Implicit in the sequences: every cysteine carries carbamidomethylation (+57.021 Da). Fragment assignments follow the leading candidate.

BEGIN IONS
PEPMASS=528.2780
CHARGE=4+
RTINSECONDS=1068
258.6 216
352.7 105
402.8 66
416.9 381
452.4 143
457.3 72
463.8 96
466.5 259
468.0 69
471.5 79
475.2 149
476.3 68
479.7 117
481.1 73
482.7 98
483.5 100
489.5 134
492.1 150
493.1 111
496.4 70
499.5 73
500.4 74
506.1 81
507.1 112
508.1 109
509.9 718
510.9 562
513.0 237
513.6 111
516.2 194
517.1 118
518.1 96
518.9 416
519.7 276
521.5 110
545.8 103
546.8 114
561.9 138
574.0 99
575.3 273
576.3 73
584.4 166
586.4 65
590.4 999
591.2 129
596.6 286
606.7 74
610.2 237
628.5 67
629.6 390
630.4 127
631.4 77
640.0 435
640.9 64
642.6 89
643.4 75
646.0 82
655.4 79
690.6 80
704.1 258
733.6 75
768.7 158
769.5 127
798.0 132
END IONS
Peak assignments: y5 = 516.2, y11(2+) = 561.9, y12(2+) +G = 590.4, y13(2+) +V = 640.0, b5 = 575.3, b6(2+) +E = 352.7, b7(2+) +Q = 416.9, b8(2+) +V = 466.5, b11(2+) +GSA = 574.0, b12(2+) +Y = 655.4, b15(2+) +AVD = 798.0, y14(2+) or b6 = 704.1, b5 iso1 = 576.3
Assignment: ALRPHEQVGSAYAVDGAGRR (very high, 99%)
Modifications: none; Formula: C89H144N32O28; Calculated mass: 2109.0828 Da; Precursor error: +0.1 ppm; Intensity explained: 31%; Protein: Radical S-adenosyl methionine domain-containing protein 1, mitochondrial (CHLRE_03g171461v5, A0A2K3DX36)

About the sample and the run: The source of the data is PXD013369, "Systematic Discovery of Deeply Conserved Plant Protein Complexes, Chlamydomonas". The analysed material came from Chlamydomonas reinhardtii. Digested with trypsin. Fragmentation was carried out by CID. Low-resolution MS/MS; allow 0.5 m/z on fragment masses.